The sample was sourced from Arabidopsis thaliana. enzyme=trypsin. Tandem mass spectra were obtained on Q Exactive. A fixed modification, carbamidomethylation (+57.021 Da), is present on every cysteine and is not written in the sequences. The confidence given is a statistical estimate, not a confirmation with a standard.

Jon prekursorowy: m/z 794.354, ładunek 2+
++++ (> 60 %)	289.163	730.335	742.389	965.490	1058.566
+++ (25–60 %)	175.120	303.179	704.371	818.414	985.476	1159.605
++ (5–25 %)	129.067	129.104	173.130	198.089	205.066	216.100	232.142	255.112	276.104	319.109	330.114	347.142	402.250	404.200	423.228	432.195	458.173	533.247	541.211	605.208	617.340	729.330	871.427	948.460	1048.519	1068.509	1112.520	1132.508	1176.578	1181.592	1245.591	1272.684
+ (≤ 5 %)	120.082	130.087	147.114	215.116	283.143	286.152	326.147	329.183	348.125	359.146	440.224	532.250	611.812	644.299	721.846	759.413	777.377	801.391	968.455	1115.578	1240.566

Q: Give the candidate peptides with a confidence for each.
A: EAM[Oxidation]QM[Oxidation]FNSSQIGGR, 99%

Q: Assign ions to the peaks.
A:
mz,ion
175.120,y(1)
232.142,y(2)
289.163,y(3)
402.250,y(4)
617.340,y(6)
704.371,y(7)
818.414,y(8)
965.490,y(9)
1112.520,y(10)
1240.566,y(11)
348.125,b(3)
215.116,y(2)-NH3
801.391,y(8)-NH3
948.460,y(9)-NH3
1048.519,y(10)-CH4SO
1176.578,y(11)-CH4SO
330.114,b(3)-H2O
458.173,b(4)-H2O
605.208,b(5)-H2O
329.183,SQI internal
347.142,AM[Oxidation]Q internal
120.082,imm. F

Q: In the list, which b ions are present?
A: b3.